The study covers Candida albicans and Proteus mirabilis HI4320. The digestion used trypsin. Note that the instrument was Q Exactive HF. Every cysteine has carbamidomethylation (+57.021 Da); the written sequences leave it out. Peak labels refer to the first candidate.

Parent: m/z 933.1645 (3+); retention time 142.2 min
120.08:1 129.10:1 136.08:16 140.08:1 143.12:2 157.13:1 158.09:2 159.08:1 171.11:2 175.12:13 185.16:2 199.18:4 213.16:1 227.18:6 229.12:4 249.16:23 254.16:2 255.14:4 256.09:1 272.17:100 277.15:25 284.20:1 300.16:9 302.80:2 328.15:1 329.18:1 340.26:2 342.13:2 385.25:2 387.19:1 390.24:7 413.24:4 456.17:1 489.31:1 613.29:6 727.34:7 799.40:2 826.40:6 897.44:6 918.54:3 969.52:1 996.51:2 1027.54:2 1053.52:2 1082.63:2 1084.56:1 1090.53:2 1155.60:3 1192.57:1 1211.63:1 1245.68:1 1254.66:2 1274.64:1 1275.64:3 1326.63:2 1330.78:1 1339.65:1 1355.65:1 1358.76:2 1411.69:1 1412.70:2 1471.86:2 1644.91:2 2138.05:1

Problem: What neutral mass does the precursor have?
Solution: By the relation M = (m/z − 1.00728) × 3, M is 2796.472 Da.

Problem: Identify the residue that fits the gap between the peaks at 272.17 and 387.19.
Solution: The residue matching the gap of 115.02 is aspartate (D), residue mass 115.03.

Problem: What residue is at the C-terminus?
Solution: Arginine [R].

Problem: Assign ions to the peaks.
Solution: 136.08 is immonium Y; 143.12 is VA-CO internal; 158.09 is y(1)-NH3; 159.08 is TG internal; 171.11 is VA internal; 175.12 is y(1); 185.16 is IV-CO internal; 199.18 is LI-CO internal; 213.16 is IV internal; 227.18 is LI internal; 249.16 is a(2); 254.16 is y(2)-H2O; 255.14 is y(2)-NH3; 272.17 is y(2); 277.15 is b(2); 284.20 is IVA internal; 328.15 is PET internal; 329.18 is TGVA internal; 342.13 is PED internal; 385.25 is IVAT internal; 387.19 is y(3); 390.24 is b(3); 456.17 is NPED internal; 489.31 is b(4); 613.29 is y(5); 727.34 is y(6); 826.40 is y(7); 897.44 is y(8); 918.54 is b(8); 996.51 is y(9); 1053.52 is y(10); 1245.68 is b(11); 1254.66 is b(24)-H2O^2+; 1326.63 is y(13); 1330.78 is a(12); 1358.76 is b(12); 1471.86 is b(13)

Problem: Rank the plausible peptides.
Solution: YLIVATTRPETLLGDTGVAVNPEDPR (confident, 99%)

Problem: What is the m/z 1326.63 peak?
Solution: m/z 1326.63 is y(13): the last 13 residues (GDTGVAVNPEDPR), charge 1+.

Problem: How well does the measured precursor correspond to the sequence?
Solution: Since the calculated m/z is 933.1625, the error works out to +2.1 ppm.

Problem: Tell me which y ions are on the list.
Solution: y1, y2, y3, y5, y6, y7, y8, y9, y10 and y13.